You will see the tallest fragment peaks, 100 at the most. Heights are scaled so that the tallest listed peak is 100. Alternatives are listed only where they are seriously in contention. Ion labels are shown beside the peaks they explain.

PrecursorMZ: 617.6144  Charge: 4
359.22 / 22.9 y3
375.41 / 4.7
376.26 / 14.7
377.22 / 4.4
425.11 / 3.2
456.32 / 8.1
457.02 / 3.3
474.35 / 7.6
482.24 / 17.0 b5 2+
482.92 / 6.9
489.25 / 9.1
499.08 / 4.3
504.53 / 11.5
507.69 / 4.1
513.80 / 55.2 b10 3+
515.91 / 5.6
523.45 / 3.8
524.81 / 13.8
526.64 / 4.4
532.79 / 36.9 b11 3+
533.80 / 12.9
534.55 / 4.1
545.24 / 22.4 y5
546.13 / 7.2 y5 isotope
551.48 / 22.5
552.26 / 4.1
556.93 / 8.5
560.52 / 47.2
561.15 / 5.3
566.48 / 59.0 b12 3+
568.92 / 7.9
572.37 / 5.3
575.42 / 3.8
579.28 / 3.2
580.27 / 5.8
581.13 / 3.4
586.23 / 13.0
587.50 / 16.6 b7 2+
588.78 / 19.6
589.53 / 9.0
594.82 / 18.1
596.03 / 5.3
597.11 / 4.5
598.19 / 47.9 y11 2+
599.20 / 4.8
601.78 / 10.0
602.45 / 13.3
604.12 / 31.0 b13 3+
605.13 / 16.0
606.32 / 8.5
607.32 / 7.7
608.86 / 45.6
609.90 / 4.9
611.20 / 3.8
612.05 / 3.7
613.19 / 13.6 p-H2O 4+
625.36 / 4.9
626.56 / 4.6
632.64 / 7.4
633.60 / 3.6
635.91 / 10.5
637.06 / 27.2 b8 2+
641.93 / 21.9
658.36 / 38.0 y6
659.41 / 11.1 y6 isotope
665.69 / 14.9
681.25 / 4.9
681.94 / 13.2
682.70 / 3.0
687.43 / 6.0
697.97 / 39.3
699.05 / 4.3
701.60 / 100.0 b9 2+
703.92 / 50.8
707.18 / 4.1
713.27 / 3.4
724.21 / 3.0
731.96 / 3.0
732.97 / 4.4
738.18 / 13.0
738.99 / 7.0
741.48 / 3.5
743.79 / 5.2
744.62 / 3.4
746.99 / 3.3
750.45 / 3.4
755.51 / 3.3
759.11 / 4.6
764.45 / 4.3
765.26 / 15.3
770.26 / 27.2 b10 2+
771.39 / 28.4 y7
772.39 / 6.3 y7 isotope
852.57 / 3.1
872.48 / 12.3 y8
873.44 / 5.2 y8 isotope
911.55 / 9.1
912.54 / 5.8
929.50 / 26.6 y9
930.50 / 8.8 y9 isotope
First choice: [TMT6plex]-TAFGK[TMT6plex]PLVEHGTILADIAR (prob. 0.99)
PTMs: a TMT 6/10/11-plex tag on the N-terminus and a TMT 6/10/11-plex tag on K5
Formula: C107[13C]8H189N27[15N]2O30
Theoretical neutral mass: 2466.4364 Da
Precursor mass error: -3.2 ppm
Matched intensity: 46%
Cleavages seen: 10 of 18
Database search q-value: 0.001
Observed mass: 2466.428 Da
Order not shown by the fragments: T1-K5, P6-L7, A15-D16, I17-R19

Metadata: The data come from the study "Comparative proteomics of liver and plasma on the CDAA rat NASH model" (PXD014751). In terms of species, the sample is from Rattus norvegicus. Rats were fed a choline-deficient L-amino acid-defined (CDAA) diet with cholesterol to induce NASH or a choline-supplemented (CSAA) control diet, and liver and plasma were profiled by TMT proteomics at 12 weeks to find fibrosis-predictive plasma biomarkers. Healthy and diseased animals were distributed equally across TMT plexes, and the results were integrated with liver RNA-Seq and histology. Conditions of this sample: strain: Han Wistar (RjHan:WI); time: 12 weeks on diet; diet: CDAA and CSAA animals mixed in one TMT plex. The peptides come from proteins digested with trypsin. Instrument: Orbitrap Fusion Lumos (fragmentation by CID). MS2 resolution: low (0.5 m/z tolerance).